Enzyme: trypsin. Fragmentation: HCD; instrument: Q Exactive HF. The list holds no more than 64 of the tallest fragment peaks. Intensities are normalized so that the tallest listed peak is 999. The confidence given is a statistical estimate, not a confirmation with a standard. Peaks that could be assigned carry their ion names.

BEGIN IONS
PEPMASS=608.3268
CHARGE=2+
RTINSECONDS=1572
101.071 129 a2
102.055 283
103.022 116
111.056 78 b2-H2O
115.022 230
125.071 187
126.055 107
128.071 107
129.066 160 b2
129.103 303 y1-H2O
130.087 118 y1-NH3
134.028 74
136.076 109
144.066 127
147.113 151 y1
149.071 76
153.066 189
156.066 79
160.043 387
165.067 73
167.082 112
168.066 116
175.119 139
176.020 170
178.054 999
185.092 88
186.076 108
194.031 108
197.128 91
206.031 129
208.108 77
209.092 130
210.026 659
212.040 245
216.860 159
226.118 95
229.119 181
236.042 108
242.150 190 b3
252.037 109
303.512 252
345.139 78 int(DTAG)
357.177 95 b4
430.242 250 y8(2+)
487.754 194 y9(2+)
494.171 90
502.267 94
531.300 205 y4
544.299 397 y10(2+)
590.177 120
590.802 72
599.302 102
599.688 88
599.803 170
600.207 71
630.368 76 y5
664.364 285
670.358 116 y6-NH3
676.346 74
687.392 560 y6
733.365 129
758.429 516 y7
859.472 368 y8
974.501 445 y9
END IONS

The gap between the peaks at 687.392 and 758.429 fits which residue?
Gap: 71.037 | Match: alanine (A) | Residue mass: 71.037

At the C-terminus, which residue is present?
K = lysine.

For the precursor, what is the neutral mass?
A neutral mass of 1214.639 Da follows from (m/z − 1.00728) × 2.

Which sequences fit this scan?
GALDTAGVNNRK, probability 99%

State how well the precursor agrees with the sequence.
Against the calculated m/z of 608.3257, the error is +1.9 ppm.

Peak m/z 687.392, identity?
Ion: y6. m/z: 687.392. Corresponds to the last 6 residues (GVNNRK), charge 1+.